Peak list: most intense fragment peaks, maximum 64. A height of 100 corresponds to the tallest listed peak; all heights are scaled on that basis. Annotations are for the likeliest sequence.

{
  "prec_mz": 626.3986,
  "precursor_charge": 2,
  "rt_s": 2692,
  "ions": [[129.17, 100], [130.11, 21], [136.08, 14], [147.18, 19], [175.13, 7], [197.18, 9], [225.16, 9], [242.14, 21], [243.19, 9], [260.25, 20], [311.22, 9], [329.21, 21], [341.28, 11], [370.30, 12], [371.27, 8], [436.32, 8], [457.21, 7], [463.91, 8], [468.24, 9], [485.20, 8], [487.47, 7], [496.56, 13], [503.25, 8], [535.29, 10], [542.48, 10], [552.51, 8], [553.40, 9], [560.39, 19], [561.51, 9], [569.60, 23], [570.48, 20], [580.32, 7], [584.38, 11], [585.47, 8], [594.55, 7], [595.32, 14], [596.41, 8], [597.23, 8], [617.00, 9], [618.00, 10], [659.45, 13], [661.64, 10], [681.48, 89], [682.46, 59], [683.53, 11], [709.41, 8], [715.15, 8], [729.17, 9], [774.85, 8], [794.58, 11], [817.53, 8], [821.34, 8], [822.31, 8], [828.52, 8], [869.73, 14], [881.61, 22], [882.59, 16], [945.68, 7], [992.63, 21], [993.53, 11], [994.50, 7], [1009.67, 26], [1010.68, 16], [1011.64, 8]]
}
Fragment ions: 147.18 -> y1 +K | 487.47 -> y5 | 584.38 -> y6 +P | 681.48 -> y7 +P | 341.28 -> y7++ | 794.58 -> y8 +L | 881.61 -> y9 +S | 1009.67 -> y10 +Q | 569.60 -> y11++ +K | 242.14 -> b2 +LK | 370.30 -> b3 +Q | 457.21 -> b4 +S | 129.17 -> y1-H2O | 992.63 -> y10-NH3 | 225.16 -> b2-NH3 | 552.51 -> b5-H2O | 553.40 -> b5-NH3 | 542.48 -> a5 | 617.00 -> precursor-H2O++ | 882.59 -> y9 isotope | 993.53 -> y10-NH3 isotope | 1010.68 -> y10 isotope
Sequences that fit:
1) LKQSLPPGLAVK isolated at M+1, probability 0.90
2) KKLSNAPRPLK, probability 0.05
More than one peptide fits the precursor and some of the fragments.
Calculated mass: 1249.7758 Da
Matched intensity: 49%
Cleavages seen: 8 of 11
Measured neutral mass: 1250.783 Da (M+1 peak)
Order not shown by the fragments: G8-V11

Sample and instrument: The protease used was trypsin. MS2 spectra: HCD, acquired on Orbitrap Fusion. MS2 resolution: low (0.5 m/z tolerance).